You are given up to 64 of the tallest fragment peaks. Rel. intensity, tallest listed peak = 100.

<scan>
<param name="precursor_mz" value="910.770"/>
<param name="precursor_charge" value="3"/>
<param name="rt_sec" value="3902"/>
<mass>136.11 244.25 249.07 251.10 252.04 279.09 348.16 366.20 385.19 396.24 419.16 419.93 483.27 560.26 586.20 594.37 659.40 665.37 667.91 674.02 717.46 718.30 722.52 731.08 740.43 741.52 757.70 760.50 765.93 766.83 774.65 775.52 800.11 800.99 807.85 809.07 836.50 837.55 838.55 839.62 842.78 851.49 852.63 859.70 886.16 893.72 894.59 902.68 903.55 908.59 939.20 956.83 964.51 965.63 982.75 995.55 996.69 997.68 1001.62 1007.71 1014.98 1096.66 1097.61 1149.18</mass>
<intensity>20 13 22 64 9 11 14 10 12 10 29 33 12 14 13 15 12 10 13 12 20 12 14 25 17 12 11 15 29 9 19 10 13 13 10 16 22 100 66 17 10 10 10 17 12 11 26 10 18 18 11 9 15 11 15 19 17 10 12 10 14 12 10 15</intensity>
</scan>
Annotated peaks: 244.25 is y2; 249.07 is b2; 396.24 is b3; 483.27 is b4; 674.02 is b12(2+); 731.08 is b13(2+); 740.43 is y7; 774.65 is b14(2+); 809.07 is b15-18(2+); 837.55 is y8; 838.55 is y8 iso1; 908.59 is y9; 995.55 is y10; 1007.71 is y20(2+); 1096.66 is y11; 1097.61 is y11 iso1
Leading candidate: (pyro)-QHFSPHPWTSASNSSTSAPPTLGQPK - 0.99
Modified residues: cyclisation to pyroglutamate on the N-terminus | Intensity explained: 34% | Cleavages seen: 13 of 25 | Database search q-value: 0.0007 | From protein: Ankyrin repeat and KH domain-containing protein 1 (ANKHD1, Q8IWZ3) | Protein positions: 2329-2354 | Species: Homo sapiens | Measured neutral mass: 2729.288 Da

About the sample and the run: Proteolytic enzyme: trypsin. The peptide ions were fragmented by HCD; the mass spectrometer was Orbitrap Fusion. Fragments were measured at unit resolution, so match them within 0.5 m/z.